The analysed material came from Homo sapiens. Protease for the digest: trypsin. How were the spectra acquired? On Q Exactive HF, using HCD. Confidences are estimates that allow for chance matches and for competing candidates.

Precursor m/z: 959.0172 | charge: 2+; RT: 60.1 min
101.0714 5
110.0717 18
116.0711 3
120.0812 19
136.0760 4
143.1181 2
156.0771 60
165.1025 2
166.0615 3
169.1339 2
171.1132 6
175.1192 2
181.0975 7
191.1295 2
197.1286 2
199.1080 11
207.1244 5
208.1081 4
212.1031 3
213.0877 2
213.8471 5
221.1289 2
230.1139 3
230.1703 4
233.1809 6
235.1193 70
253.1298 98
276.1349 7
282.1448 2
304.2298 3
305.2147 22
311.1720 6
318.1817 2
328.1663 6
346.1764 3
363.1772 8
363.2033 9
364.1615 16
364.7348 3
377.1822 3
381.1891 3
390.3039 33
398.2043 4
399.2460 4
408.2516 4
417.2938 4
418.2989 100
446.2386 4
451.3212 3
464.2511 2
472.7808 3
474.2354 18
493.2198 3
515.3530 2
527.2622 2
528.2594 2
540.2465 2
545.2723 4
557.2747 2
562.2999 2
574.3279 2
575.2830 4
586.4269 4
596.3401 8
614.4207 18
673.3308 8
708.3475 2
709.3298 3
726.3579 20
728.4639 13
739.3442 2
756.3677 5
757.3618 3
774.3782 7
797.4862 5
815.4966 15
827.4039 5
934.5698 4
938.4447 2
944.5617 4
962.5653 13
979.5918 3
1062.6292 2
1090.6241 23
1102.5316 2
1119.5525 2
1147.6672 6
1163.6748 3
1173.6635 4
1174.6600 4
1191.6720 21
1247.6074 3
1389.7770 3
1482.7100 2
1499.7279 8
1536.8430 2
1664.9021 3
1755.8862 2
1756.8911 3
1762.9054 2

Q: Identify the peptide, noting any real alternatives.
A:
#1 [TMTpro]-LPVNSFQTPTFQPH: 99%

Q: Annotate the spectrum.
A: b1 = 418.30, y2 = 253.13, y2-H2O = 235.12, y1 = 156.08, a1 = 390.30, b7 = 1090.62, intact tag = 305.21, b8 = 1191.67, y6 = 726.36, F immonium = 120.08, H immonium = 110.07, b3 = 614.42, int(FQTP) = 474.24, y3-NH3 = 364.16, b5 = 815.50, b6 = 962.57, b4 = 728.46, int(TP) = 199.11, y13 = 1499.73, int(PVNSFQ) = 673.33, y3-H2O = 363.18, int(TP-H2O) = 181.10, int(FQ) = 276.13, int(PVN) = 311.17, int(TP-CO) = 171.11, int(PTF-H2O) = 328.17, b5-H2O = 797.49, y7 = 827.40, Q immonium = 101.07, b6-H2O = 944.56, a6 = 934.57, b8-H2O 13C = 1174.66, b8-H2O = 1173.66, a3 = 586.43, int(PVNS) = 398.20, int(PVNSF) = 545.27, y6-NH3 = 709.33, int(PTF) = 346.18, y3 = 381.19, b12 = 1664.90, int(QT-H2O) = 212.10, a8 = 1163.67, b10 = 1389.78, int(QT) = 230.11, int(FQT) = 377.18, y4 = 528.26, int(PV-CO) = 169.13, a7 = 1062.63, y6-H2O = 708.35, int(PV) = 197.13, y9 = 1102.53, b2 = 515.35, y13-NH3 = 1482.71, y8-NH3 = 938.44, b11 = 1536.84